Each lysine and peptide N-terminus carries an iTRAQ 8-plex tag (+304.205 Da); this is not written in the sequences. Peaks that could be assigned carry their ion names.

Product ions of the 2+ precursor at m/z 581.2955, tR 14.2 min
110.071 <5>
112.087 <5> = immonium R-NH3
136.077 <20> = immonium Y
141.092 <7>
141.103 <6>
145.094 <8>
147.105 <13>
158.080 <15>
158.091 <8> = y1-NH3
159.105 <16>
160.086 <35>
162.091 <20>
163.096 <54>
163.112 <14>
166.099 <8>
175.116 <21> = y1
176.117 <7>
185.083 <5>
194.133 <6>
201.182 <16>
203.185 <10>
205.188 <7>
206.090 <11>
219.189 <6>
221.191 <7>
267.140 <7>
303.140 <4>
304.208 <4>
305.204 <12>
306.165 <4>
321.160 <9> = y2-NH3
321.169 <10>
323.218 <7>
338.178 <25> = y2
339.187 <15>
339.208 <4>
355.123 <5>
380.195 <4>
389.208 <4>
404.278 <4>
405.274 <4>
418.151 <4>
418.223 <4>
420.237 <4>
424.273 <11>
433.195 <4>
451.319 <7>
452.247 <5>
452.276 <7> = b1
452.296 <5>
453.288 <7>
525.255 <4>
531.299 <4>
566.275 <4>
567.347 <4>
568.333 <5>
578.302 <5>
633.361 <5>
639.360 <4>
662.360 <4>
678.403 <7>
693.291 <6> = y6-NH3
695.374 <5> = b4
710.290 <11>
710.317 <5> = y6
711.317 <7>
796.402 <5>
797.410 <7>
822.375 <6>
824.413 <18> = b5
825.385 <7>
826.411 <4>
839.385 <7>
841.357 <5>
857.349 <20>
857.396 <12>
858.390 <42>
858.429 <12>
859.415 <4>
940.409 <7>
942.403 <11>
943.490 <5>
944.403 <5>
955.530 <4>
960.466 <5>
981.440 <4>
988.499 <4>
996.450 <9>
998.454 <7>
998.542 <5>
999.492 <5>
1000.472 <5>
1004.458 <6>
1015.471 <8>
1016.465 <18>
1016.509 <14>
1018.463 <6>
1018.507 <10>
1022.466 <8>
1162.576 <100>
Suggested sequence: FEGGEYR (0.90)
Elemental formula: C45[13C]7H76N13[15N]O16
Calculated mass: 1160.5769 Da
Explained intensity: 13%
Bonds covered: 4 of 6
From protein: Fibrillarin-like rRNA/tRNA 2'-O-methyltransferase (flpA, A0A097QR47)
Location: 42-48
Observed mass: 1160.576 Da
Stretches of unproven order: E2-G4

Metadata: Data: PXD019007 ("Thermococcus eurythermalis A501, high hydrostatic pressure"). Source species: Thermococcus eurythermalis. The digesting enzyme was trypsin. The mass spectrometer was TripleTOF 5600.